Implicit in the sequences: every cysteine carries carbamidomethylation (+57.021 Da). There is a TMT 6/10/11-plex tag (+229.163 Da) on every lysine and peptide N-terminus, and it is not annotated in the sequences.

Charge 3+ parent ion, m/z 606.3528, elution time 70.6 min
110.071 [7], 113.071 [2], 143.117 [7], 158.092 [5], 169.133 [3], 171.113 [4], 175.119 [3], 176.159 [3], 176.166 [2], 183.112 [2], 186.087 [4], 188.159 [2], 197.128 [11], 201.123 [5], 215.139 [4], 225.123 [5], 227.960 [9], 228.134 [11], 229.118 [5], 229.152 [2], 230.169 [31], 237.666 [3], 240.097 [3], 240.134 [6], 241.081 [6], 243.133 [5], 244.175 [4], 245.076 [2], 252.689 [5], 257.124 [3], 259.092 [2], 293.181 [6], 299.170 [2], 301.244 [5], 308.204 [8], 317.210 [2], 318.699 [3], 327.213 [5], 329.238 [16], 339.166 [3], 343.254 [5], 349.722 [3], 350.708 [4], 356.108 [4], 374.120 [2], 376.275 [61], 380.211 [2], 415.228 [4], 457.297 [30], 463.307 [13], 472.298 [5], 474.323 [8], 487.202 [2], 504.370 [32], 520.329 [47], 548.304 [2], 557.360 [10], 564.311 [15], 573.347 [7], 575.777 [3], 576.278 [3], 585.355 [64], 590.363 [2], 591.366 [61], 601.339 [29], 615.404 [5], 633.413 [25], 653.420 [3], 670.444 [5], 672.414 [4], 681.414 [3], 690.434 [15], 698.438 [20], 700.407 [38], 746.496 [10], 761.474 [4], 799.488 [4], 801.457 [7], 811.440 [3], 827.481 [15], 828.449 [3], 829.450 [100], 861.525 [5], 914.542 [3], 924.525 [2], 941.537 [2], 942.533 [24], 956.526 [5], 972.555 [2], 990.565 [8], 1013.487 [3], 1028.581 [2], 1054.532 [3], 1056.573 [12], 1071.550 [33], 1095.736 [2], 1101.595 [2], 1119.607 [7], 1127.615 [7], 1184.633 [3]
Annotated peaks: 143.117 [internal AV-CO] | 158.092 [internal NA-CO] | 171.113 [internal AV] | 186.087 [internal NA] | 201.123 [internal EV-CO] | 215.139 [internal EL-CO] | 225.123 [internal EL-H2O] | 228.134 [internal LN] | 229.118 [internal EV] | 230.169 [whole tag] | 241.081 [internal EE-H2O] | 243.133 [internal EL] | 259.092 [internal EE] | 299.170 [internal LNA] | 343.254 [b1+] | 376.275 [y1+] | 463.307 [y2+] | 472.298 [b2+] | 487.202 [internal EEVE] | 520.329 [y3+] | 573.347 [a3+] | 591.366 [y4+] | 601.339 [b3+] | 672.414 [a4+] | 690.434 [y5+] | 700.407 [b4+] | 761.474 [y6+] | 801.457 [a5+] | 811.440 [b5-H2O+] | 829.450 [b5+] | 914.542 [a6+] | 924.525 [b6-H2O+] | 942.533 [b6+] | 1028.581 [a7+] | 1056.573 [b7+] | 1127.615 [b8+]
Candidates:
- LEEVELNAVAGSK	99%
Modified residues: only the fixed ones
Mass error: +1.0 ppm
Share of listed intensity explained: 53%
Bond coverage: 12 of 12
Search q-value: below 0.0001
Source protein: Paramyosin, long form (Prm, P35415)
Location: 727-739
Taxon: Drosophila melanogaster
Observed mass: 1816.037 Da

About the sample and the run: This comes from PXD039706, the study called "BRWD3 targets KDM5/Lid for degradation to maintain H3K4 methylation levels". organism=Drosophila melanogaster. Recorded for this sample: material: embryos; time: 18-24 h after egg laying; extract: anti-HA immunoprecipitation; mixed conditions: BRWD3-HA IP and Oregon-R control IP, 3 replicates each. Protein cleavage by trypsin. The instrument was Orbitrap Fusion, and the fragmentation method was HCD.